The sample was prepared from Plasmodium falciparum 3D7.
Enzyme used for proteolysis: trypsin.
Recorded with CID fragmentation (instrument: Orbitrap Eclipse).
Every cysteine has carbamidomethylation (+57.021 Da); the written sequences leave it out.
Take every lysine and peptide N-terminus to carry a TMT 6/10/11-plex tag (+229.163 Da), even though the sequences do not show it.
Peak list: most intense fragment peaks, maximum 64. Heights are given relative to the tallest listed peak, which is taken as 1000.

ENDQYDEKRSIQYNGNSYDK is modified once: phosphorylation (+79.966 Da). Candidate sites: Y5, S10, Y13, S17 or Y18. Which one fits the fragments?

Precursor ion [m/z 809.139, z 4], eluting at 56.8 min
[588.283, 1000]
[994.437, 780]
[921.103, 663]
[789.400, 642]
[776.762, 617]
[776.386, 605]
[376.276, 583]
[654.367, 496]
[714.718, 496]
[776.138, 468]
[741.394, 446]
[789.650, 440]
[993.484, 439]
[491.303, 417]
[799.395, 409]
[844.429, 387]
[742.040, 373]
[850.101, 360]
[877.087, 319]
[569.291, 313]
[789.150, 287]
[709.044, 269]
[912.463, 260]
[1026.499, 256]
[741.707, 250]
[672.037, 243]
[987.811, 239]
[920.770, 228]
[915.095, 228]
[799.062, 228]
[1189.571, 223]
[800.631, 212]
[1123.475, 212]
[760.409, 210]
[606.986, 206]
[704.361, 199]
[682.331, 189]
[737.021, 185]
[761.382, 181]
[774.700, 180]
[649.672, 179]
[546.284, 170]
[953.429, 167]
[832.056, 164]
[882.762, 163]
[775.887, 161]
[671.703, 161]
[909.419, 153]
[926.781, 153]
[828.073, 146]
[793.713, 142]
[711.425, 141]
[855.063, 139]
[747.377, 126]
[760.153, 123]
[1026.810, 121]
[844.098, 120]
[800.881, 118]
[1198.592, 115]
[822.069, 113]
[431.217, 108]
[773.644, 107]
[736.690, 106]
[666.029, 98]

The observation of b12+++ at 682.331 and y8 at 1189.571 is consistent with S10 and inconsistent with Y13. Looking at y13+++ at 704.361, b6 at 994.437 and b7 at 1123.475, the match is with S10, not with Y5. The fragment evidence, y4 at 741.394, y6 at 912.463 and y7 at 1026.499, agrees with S10 but not with S17. Assigned site S10: ENDQYDEKRS(ph)IQYNGNSYDK.

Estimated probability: 98%
Peaks accounted for: b3 (588.283) | b6 (994.437) | y18+++ (921.103) | y1 (376.276) | y3 (654.367) | y4 (741.394) | y2 (491.303) | y6 (912.463) | y7 (1026.499) | b18+++ (915.095) | y8 (1189.571) | b7 (1123.475) | y13+++ (704.361) | b12+++ (682.331) | b13+++ iso1 (737.021) | b14+++ (774.700) | b9+++ (546.284) | b19+++ (953.429) | y17+++ (882.762) | b15+++ (793.713) | y14+++ (747.377) | b13+++ (736.690)